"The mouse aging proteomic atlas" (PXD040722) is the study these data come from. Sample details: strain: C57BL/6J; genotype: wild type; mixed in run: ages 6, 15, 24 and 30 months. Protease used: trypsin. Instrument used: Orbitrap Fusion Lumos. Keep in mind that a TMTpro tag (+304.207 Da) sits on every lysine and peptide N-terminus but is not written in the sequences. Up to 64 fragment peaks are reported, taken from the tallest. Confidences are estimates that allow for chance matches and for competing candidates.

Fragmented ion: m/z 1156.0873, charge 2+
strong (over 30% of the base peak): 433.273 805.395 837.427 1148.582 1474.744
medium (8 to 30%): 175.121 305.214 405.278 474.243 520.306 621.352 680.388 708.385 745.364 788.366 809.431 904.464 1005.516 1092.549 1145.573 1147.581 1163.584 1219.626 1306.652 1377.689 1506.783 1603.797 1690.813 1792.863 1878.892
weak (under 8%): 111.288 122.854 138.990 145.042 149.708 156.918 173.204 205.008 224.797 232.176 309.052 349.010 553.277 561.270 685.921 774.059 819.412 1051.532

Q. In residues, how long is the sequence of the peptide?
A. A total of 20 residues.

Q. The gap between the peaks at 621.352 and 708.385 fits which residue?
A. Spacing 87.033 -> serine (S), residue mass 87.032.

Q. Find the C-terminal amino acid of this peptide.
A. Arginine, symbol R.

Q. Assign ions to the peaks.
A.
| m/z | ion |
|---|---|
| 175.121 | y1 |
| 474.243 | y5 |
| 561.270 | y6 |
| 805.395 | y8 |
| 904.464 | y9 |
| 1051.532 | y10 |
| 1148.582 | y11 |
| 1219.626 | y12 |
| 1306.652 | y13 |
| 1377.689 | y14 |
| 1474.744 | y15 |
| 1603.797 | y16 |
| 1690.813 | y17 |
| 1878.892 | y19 |
| 433.273 | b1 |
| 520.306 | b2 |
| 621.352 | b3 |
| 708.385 | b4 |
| 837.427 | b5 |
| 1005.516 | b7 |
| 1092.549 | b8 |
| 1163.584 | b9 |
| 1506.783 | b12 |
| 788.366 | y8-NH3 |
| 819.412 | b5-H2O |
| 1145.573 | b9-H2O |
| 405.278 | a1 |
| 680.388 | a4 |
| 809.431 | a5 |
| 1147.581 | precursor-NH3²⁺ |
| 305.214 | whole tag |

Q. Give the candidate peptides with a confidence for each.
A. QSTSEPASAPFVPFSGGGQR
P(correct): 0.99

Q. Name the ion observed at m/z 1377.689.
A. It is y14 at m/z 1377.689: the last 14 residues (ASAPFVPFSGGGQR), charge 1+.

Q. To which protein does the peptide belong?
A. Tether containing UBX domain for GLUT4 (Aspscr1, Q8VBT9), residues 247 to 266.

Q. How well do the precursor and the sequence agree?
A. Taking 1156.0855 as the calculated m/z, the error equals +1.5 ppm.